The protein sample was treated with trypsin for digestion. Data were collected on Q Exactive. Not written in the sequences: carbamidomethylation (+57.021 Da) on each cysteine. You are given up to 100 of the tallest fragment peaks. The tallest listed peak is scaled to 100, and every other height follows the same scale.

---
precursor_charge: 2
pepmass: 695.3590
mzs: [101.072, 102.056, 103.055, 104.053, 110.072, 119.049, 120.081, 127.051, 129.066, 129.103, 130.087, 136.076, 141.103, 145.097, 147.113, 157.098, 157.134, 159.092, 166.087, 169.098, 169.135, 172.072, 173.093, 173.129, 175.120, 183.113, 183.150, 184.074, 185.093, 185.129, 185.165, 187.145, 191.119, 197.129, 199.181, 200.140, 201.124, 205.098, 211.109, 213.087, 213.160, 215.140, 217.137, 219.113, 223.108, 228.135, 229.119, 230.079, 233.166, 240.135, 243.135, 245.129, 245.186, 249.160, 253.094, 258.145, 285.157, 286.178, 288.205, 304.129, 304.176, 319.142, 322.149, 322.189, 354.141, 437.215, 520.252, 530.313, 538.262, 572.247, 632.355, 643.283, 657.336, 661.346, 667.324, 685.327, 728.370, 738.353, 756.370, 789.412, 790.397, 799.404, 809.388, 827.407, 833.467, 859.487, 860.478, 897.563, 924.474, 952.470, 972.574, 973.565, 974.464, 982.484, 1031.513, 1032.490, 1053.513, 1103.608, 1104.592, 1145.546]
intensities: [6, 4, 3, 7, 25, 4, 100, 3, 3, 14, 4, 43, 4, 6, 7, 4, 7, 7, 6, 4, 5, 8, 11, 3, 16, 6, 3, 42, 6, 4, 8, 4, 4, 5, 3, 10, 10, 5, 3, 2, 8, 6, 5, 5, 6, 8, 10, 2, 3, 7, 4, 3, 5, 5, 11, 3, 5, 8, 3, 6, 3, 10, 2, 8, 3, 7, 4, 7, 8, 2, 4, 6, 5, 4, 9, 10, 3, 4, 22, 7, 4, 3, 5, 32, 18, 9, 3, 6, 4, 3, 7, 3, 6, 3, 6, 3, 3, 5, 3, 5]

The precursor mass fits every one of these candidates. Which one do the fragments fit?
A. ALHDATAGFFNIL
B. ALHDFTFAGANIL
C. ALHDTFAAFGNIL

ALHDTFAAFGNIL, choice C. Matched b and y ions per candidate: 6 for A, 7 for B and 11 for C.

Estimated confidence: 99%
Assignments:
110.072	imm. H
120.081	imm. F
157.134	a2
185.129	b2
245.186	y2
285.157	int GNI
304.176	b3-H2O
319.142	int FGN
322.189	b3
354.141	int HDT
437.215	b4
520.252	b5-H2O
538.262	b5
657.336	a6
667.324	b6-H2O
685.327	b6
728.370	a7
738.353	b7-H2O
756.370	b7
809.388	b8-H2O
827.407	b8
974.464	b9
1031.513	b10
1145.546	b11